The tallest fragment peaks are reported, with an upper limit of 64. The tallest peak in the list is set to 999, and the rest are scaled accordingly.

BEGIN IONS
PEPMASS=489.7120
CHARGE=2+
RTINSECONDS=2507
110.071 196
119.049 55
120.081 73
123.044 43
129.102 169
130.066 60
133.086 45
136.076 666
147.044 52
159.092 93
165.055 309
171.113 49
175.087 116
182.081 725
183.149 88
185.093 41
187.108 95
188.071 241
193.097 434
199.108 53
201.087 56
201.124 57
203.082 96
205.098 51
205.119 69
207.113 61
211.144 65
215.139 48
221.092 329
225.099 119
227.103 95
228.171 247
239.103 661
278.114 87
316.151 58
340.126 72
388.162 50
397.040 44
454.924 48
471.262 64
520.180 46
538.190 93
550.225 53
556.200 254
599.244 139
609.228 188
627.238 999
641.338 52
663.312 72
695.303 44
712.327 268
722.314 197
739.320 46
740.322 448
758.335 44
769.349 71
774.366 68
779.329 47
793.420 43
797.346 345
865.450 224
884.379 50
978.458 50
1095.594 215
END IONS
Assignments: b6 (627.24); y1 (182.08); immonium Y (136.08); y2 (239.10); b7 (740.32); b8 (797.35); b4++ (221.09); a7 (712.33); b5 (556.20); b7-H2O (722.31); immonium H (110.07); b6-H2O (609.23); a6 (599.24); b2 (225.10); b5-H2O (538.19); b3 (340.13); a8 (769.35); internal LG (171.11); b8-H2O (779.33)
Suggested sequence: HSDTDALGY
P(correct): 99%
Runners-up: none in contention
Mods: none
Theoretical neutral mass: 977.4090 Da
Protein's organism: Homo sapiens
Precursor neutral mass: 977.409 Da

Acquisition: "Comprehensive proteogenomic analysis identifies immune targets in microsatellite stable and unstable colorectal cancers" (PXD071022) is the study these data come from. organism=Homo sapiens. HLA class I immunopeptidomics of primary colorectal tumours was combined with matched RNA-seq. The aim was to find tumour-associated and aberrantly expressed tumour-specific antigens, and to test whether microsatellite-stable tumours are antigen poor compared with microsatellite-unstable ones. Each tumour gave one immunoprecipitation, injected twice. Recorded for this sample: material: primary tumor tissue (colon); clinical group: colorectal adenocarcinoma; extract: HLA class I peptides (W6/32 immunoprecipitation). The spectra come from peptides that were not subjected to protease digestion. MS/MS acquired on Orbitrap Ascend.